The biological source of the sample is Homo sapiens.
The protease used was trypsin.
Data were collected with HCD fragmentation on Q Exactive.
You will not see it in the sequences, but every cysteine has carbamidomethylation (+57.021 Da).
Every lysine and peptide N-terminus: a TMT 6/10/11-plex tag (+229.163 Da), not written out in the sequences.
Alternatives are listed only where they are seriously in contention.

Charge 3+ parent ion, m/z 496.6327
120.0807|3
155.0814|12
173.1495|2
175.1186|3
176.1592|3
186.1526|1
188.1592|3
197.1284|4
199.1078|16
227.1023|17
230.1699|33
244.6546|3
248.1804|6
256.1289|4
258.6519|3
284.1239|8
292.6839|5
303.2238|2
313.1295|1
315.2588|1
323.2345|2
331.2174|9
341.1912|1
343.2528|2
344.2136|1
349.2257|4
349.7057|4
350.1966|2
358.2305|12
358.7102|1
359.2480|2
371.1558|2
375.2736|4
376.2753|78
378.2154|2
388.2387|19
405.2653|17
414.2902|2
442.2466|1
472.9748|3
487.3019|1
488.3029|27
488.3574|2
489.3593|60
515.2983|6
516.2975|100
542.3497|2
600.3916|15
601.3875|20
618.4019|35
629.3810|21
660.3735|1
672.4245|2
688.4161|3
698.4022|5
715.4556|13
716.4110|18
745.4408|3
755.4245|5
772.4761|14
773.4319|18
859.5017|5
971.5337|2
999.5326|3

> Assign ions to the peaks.
* 516.2975 = b3
* 376.2753 = y1
* 489.3593 = y2
* 618.4019 = y3
* 230.1699 = whole tag
* 488.3029 = a3
* 629.3810 = b4
* 601.3875 = a4
* 388.2387 = b2
* 773.4319 = b6
* 716.4110 = b5
* 227.1023 = internal PE
* 199.1078 = internal PE-CO
* 600.3916 = y3-H2O
* 772.4761 = y5
* 715.4556 = y4
* 358.2305 = y4^2
* 155.0814 = internal GP
* 331.2174 = b1
* 284.1239 = internal GPE
* 755.4245 = b6-H2O
* 698.4022 = b5-H2O
* 859.5017 = y6
* 349.2257 = y4-H2O^2
* 688.4161 = a5
* 999.5326 = b8
* 745.4408 = a6
* 971.5337 = a8
* 371.1558 = internal SGPE
* 359.2480 = y1-NH3
* 303.2238 = a1

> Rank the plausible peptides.
TGQISGPEIK
Reliability: very strong
Alternatives: none

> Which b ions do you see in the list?
b1, b2, b3, b4, b5, b6 and b8.